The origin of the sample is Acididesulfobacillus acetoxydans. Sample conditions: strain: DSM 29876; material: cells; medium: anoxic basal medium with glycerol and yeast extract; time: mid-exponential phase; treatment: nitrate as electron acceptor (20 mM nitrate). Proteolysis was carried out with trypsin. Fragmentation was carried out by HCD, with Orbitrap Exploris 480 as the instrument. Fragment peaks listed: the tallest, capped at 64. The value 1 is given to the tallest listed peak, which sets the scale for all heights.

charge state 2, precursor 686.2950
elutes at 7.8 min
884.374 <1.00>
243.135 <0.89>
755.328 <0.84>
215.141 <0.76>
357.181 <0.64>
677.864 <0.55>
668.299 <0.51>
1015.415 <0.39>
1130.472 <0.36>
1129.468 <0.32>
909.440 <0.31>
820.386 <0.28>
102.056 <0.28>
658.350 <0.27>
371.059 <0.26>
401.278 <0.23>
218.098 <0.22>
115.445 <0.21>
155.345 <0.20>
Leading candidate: IENMESGTM[Oxidation]DTK
Probability correct: 0.90
Other possibilities: none close
Elemental formula: C53H90N14O24S2; Matched intensity: 70%; Measured neutral mass: 1370.575 Da; Stretches of unproven order: I1-E2, G7-K12
Fragment matches:
102.056 immonium E
215.141 a2
243.135 b2
357.181 b3
668.299 y6
755.328 y7
884.374 y8
1015.415 y9
1129.468 y10
1130.472 y10 M+1